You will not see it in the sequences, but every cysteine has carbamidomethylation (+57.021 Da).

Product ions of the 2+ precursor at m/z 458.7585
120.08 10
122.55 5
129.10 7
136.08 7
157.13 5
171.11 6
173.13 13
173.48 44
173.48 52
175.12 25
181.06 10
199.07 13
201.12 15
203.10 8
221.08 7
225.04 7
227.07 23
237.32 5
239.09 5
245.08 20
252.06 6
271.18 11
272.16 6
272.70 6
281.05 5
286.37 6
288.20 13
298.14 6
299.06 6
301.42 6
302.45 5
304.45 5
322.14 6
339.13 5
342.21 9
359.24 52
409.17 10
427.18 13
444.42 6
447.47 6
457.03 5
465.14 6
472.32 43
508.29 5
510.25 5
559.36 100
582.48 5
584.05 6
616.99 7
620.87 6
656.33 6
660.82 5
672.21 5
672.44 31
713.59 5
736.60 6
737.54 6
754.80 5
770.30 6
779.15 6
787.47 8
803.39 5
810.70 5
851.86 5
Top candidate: EDLSLALR
Conf.: 0.99
Molecular formula: C39H69N11O14
Calculated monoisotopic mass: 915.5025 Da
Mass error: -0.1 ppm
Bonds covered: 7 of 7
Source protein: Uncharacterized protein (CHLRE_02g107950v5, A8I3T1)
Measured neutral mass: 915.502 Da
Order not fixed by the main ion series: none
Peak identities:
120.08 10 ?
122.55 5 ?
129.10 7 ?
136.08 7 ?
157.13 5 ?
171.11 6 ?
173.13 13 int. LS-CO
173.48 44 ?
173.48 52 ?
175.12 25 y1
181.06 10 ?
199.07 13 ?
201.12 15 int. LS
203.10 8 ?
221.08 7 ?
225.04 7 ?
227.07 23 b2-H2O
237.32 5 ?
239.09 5 ?
245.08 20 b2
252.06 6 ?
271.18 11 y2-NH3
272.16 6 int. SLA
272.70 6 ?
281.05 5 ?
286.37 6 ?
288.20 13 y2
298.14 6 ?
299.06 6 ?
301.42 6 ?
302.45 5 ?
304.45 5 ?
322.14 6 ?
339.13 5 ?
342.21 9 y3-NH3
359.24 52 y3
409.17 10 ?
427.18 13 b4-H2O
444.42 6 ?
447.47 6 ?
457.03 5 ?
465.14 6 ?
472.32 43 y4
508.29 5 ?
510.25 5 ?
559.36 100 y5
582.48 5 ?
584.05 6 ?
616.99 7 ?
620.87 6 ?
656.33 6 ?
660.82 5 ?
672.21 5 ?
672.44 31 y6
713.59 5 ?
736.60 6 ?
737.54 6 ?
754.80 5 ?
770.30 6 ?
779.15 6 ?
787.47 8 y7
803.39 5 ?
810.70 5 ?
851.86 5 ?

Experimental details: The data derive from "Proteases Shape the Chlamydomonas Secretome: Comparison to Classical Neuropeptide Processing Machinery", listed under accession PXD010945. Sample: Chlamydomonas reinhardtii. Protease used: trypsin. Instrument = Orbitrap Fusion; fragmentation = HCD.